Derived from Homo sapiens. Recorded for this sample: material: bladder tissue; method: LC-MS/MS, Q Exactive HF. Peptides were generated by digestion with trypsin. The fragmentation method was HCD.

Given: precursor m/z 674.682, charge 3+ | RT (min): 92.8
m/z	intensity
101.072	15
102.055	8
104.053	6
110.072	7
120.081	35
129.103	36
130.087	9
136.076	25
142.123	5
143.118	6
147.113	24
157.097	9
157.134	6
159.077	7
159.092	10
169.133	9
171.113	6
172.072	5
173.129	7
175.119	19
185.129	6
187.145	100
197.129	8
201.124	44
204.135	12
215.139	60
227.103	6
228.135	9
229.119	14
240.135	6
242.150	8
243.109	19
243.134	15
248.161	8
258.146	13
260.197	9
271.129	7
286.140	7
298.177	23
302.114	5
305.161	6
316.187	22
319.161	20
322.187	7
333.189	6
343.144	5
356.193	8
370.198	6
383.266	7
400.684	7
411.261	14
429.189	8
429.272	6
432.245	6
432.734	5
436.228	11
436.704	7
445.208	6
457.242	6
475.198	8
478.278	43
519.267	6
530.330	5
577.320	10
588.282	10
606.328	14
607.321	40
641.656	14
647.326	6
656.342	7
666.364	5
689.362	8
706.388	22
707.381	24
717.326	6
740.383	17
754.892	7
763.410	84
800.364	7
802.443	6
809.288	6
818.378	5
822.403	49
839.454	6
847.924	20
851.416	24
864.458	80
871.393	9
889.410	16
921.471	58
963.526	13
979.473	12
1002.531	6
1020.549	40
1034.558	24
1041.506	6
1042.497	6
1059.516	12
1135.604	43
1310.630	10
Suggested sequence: MTQNIETALGVTGVEGVFR [secure, 99%]
Molecular formula: C87H144N24O29S; Intensity explained: 36%; Bond coverage: 14 of 18; Source protein: Serine/threonine-protein kinase SMG1 (SMG1, Q96Q15); Position in protein: 2375-2393
Ion assignments: Imm-Q 101.07 | Imm-E 102.06 | Imm-M 104.05 | Imm-F 120.08 | y1 175.12 | internal GVT-H2O 240.14 | internal ALG 242.15 | internal GVT 258.15 | internal GVE 286.14 | y2-NH3 305.16 | y2 322.19 | b3-H2O 343.14 | internal QNI 356.19 | y8++ 432.73 | internal TQNI 457.24 | b4 475.20 | y4 478.28 | b5 588.28 | y5 607.32 | y6-NH3 689.36 | y6 706.39 | b6 717.33 | y7 763.41 | b7-H2O 800.36 | b7 818.38 | y8 864.46 | b8-H2O 871.39 | b8 889.41 | y9 963.53 | y10-H2O 1002.53 | y10 1020.55 | b10-H2O 1041.51 | b10-NH3 1042.50 | b10 1059.52